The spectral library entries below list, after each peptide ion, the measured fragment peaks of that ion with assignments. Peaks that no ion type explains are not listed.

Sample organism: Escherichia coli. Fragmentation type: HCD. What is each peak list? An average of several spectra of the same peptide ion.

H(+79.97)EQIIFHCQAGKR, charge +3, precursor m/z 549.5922
[946.465, 439] y8
[799.398, 609] y7
[706.364, 310] y12-H2O²⁺
[684.276, 346] b5-NH3
[662.339, 999] y6
[559.330, 392] y5
[516.932, 932] parent-H3PO4³⁺
[431.271, 301] y4
[400.202, 430] y7²⁺
[175.119, 922] y1
[120.081, 675] imm F
Chance of being right: 0.99

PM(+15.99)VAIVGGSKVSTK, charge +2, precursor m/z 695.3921
[975.583, 62] y10
[862.499, 62] y9
[763.430, 133] y8
[434.259, 69] y4
[335.191, 175] y3
[248.160, 61] y2
[181.097, 56] b2-CH4SO
[147.112, 127] y1
[130.086, 87] y1-NH3
[129.102, 999] y1-H2O
Chance of being right: 0.99